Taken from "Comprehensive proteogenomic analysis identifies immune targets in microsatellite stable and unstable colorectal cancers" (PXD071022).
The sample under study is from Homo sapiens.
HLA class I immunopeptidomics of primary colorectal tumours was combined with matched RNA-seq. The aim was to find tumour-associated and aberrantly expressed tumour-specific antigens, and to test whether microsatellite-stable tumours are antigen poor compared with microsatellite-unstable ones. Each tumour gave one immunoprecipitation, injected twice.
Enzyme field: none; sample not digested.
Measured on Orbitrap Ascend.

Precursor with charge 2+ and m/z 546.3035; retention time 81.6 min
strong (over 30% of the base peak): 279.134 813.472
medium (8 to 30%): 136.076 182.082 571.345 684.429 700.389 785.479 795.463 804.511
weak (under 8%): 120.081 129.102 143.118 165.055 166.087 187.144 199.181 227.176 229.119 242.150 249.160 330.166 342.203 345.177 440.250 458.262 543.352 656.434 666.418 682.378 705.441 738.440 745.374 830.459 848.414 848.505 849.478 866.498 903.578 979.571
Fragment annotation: 182.082 = y1 +Y | 279.134 = y2 +P | 345.177 = b3 +KTD | 458.262 = b4 +L | 571.345 = b5 +L | 684.429 = b6 +L | 813.472 = b7 +E | 440.250 = b4-H2O | 666.418 = b6-H2O | 795.463 = b7-H2O | 543.352 = a5 | 656.434 = a6 | 785.479 = a7 | 199.181 = internal LL-CO | 227.176 = internal LL | 229.119 = internal DL | 330.166 = internal TDL | 342.203 = internal DLL | 136.076 = Imm-Y
Likeliest peptide: KTDLLLEPY (prob. 0.99)
Modified residues: none
Molecular formula: C51H82N10O16
Precursor mass error: +1.3 ppm
Explained intensity: 76%
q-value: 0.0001
Protein: Myosin-9 (MYH9, P35579)
Species: Homo sapiens
Neutral mass: 1090.592 Da